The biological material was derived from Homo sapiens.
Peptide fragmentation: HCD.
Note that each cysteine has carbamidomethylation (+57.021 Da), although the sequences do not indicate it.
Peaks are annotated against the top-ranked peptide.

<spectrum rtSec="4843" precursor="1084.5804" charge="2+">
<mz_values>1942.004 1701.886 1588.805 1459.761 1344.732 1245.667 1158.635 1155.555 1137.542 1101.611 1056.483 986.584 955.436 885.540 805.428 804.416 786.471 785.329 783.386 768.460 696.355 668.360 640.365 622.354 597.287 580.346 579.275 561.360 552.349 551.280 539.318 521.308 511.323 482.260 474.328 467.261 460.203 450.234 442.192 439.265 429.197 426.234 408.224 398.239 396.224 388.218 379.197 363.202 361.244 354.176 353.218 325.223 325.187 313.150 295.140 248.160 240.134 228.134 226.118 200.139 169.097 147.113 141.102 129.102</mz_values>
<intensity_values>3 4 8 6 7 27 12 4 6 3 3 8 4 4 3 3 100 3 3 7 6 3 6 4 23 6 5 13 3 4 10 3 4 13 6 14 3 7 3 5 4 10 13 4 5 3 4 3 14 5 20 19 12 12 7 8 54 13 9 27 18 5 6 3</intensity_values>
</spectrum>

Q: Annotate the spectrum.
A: y1 147.11; y2 248.16; y3 361.24; y4 474.33; y5 561.36; y7 786.47; y8 885.54; y9 986.58; y10 1101.61; y11 1158.64; y12 1245.67; y13 1344.73; y14 1459.76; y15 1588.81; y16 1701.89; b2 228.13; b3 325.19; b4 396.22; b5 467.26; b6 580.35; y1-H2O 129.10; y7-H2O 768.46; b4-NH3 379.20; b5-NH3 450.23; a2 200.14; a5 439.27; a6 552.35; PA-CO internal 141.10; PA internal 169.10; PQ internal 226.12; PAA internal 240.13; PQS-H2O internal 295.14; PQS internal 313.15; LPAA internal 353.22; TVPQ internal 426.23; AIED internal 429.20; PAAIE internal 482.26; PQSIL internal 539.32; PAAIED internal 597.29; PQSILT internal 640.37

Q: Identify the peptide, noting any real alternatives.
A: NLPAAIEDVSGDTVPQSILTK, 0.99

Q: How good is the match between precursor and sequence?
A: From the calculated m/z, 1084.5759, an error of +4.2 ppm follows.

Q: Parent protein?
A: Programmed cell death 6-interacting protein (PDCD6IP, Q8WUM4), residues 400 to 420.